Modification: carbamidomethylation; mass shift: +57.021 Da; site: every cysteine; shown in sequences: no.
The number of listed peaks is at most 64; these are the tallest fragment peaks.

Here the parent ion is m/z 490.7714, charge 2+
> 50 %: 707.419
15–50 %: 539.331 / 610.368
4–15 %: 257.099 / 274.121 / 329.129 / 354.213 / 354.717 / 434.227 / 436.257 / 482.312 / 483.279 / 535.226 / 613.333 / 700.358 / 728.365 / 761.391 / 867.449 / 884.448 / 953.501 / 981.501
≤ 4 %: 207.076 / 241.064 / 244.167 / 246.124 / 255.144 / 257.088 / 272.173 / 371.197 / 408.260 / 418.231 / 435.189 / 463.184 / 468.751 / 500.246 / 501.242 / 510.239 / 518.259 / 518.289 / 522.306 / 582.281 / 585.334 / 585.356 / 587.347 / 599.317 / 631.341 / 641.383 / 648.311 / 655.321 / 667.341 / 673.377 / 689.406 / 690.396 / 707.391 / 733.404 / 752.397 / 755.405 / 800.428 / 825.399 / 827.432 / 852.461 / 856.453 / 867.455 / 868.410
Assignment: ICPAGPLPR, 99%
PTMs: only the fixed ones
Intensity explained: 57%
Bond coverage: 6 of 8
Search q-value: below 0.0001
Protein: Phosphatidylglycerol--prolipoprotein diacylglyceryl transferase (lgt, B8GZV6)
Taxon: Caulobacter vibrioides
Observed mass: 979.528 Da
Residues whose order the peaks leave open: P6-L7, P8-R9
Matched peaks:
| m/z | ion |
|---|---|
| 707.42 | y7 |
| 539.33 | y5 |
| 610.37 | y6 |
| 329.13 | internal CPA |
| 482.31 | y4 |
| 354.21 | y7 2+ |
| 434.23 | y8 2+ |
| 867.45 | y8 |
| 436.26 | internal PAGPL |
| 274.12 | b2 |
| 255.14 | y2-NH3 |
| 522.31 | y5-NH3 |
| 272.17 | y2 |
| 246.12 | a2 |
| 690.40 | y7-NH3 |

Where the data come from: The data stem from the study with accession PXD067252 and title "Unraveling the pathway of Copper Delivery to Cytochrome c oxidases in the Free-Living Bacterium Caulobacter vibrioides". The specimen is from Caulobacter vibrioides NA1000. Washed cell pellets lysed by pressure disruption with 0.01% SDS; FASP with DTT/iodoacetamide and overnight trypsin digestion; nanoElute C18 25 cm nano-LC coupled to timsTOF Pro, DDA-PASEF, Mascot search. The sample: strain: NA1000; material: whole cells. Proteolytic enzyme: trypsin. MS instrument: timsTOF Pro.